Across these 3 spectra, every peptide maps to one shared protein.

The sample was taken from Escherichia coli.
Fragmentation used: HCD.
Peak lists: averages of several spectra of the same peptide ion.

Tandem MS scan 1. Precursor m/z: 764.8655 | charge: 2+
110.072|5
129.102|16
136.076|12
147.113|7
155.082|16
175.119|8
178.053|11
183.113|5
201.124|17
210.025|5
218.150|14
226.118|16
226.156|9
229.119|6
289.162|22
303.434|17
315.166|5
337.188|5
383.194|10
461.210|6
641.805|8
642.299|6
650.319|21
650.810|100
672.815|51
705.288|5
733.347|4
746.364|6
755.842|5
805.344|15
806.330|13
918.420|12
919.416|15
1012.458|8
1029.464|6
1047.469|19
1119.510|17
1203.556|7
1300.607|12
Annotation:
y1 +R: 175.119
y2 +N: 289.162
y4 +GD: 461.210
y6 +N(+0.98)E: 705.288
y7 +T: 806.330
y8 +L: 919.416
y9 +Q: 1047.469
y11 +GV: 1203.556
y12 +P: 1300.607
y12²⁺: 650.810
b2 +EV: 229.119
b4 +PG: 383.194
y9-H2O: 1029.464
y12-H2O²⁺: 641.805
y12-NH3²⁺: 642.299
a2: 201.124
internal PG: 155.082
Peptide candidates:
* EVPGVQLTN(+0.98)EGDNR [0.99]

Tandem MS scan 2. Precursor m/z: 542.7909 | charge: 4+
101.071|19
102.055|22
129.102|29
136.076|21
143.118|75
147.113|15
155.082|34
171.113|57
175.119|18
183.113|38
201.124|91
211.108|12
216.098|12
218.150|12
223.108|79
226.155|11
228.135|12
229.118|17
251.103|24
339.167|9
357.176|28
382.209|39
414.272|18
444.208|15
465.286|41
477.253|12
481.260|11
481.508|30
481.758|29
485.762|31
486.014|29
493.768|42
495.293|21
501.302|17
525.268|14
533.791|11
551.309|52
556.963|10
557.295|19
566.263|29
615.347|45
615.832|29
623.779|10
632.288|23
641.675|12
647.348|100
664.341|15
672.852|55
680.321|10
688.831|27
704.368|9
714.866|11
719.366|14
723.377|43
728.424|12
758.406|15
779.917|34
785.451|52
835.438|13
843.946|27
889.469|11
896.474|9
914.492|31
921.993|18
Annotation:
y1 +R: 175.119
y8²⁺: 465.286
y10²⁺ +GD: 551.309
y11²⁺ +E: 615.832
y12²⁺ +N: 672.852
y14²⁺ +LT: 779.917
y15²⁺ +Q: 843.946
y17²⁺ +GV: 921.993
y18³⁺ +P: 647.348
y18⁴⁺: 485.762
b2 +EV: 229.118
y12-NH3²⁺: 664.341
y13-NH3²⁺: 714.866
y15-NH3²⁺: 835.438
b2-H2O: 211.108
a1: 102.055
a2: 201.124
prec³⁺: 723.377
internal PGVQ: 382.209
internal PGVQL: 495.293
immonium Q: 101.071
y18⁴⁺+i: 486.014
Peptide candidates:
* EVPGVQLTNEGDNRKGVSIR [0.99]

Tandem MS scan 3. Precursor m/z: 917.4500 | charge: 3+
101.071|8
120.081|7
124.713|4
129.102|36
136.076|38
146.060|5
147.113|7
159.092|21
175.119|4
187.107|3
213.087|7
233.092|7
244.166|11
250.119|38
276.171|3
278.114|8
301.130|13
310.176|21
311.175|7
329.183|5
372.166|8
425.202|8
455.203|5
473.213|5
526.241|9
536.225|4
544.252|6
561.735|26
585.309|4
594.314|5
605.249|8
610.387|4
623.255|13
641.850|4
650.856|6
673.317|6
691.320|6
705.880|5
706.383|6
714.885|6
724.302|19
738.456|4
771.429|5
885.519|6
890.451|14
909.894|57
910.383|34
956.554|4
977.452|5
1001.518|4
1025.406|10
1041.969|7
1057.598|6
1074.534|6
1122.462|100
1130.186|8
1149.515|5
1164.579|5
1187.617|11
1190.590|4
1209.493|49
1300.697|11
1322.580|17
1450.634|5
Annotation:
y1 +R: 175.119
y4 +NSC(+57.02): 536.225
y5 +S: 623.255
y6 +T: 724.302
y7 +W: 910.383
y8 +D: 1025.406
y9 +P: 1122.462
y9²⁺: 561.735
y10 +S: 1209.493
y10²⁺: 605.249
y11 +L: 1322.580
y12 +Q: 1450.634
b3 +GGW: 301.130
b4 +A: 372.166
b5 +T: 473.213
b6 +A: 544.252
b7 +F: 691.320
b9 +KA: 890.451
b11 +PS: 1074.534
b12 +L: 1187.617
b12²⁺: 594.314
b13 +L: 1300.697
b13²⁺: 650.856
b14²⁺ +Q: 714.885
b15²⁺ +L: 771.429
b5-H2O: 455.203
b6-H2O: 526.241
b12-H2O²⁺: 585.309
b13-H2O²⁺: 641.850
b14-H2O²⁺: 705.880
internal PD: 213.087
internal FK: 276.171
internal QLS-H2O: 311.175
internal QLS: 329.183
immonium Q: 101.071
immonium F: 120.081
immonium W: 159.092
b14-H2O²⁺+i: 706.383
Peptide candidates:
* GGWATAFKAPSLLQLSPDWTSNSC(+57.02)R [0.99]

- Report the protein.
  Colicin I receptor (cirA, P17315).

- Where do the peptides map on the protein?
  EVPGVQLTNEGDNR (73-86), EVPGVQLTNEGDNRKGVSIR (73-92), GGWATAFKAPSLLQLSPDWTSNSCR (412-436).

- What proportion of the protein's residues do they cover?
  In residues: 45 of 663, or 7%.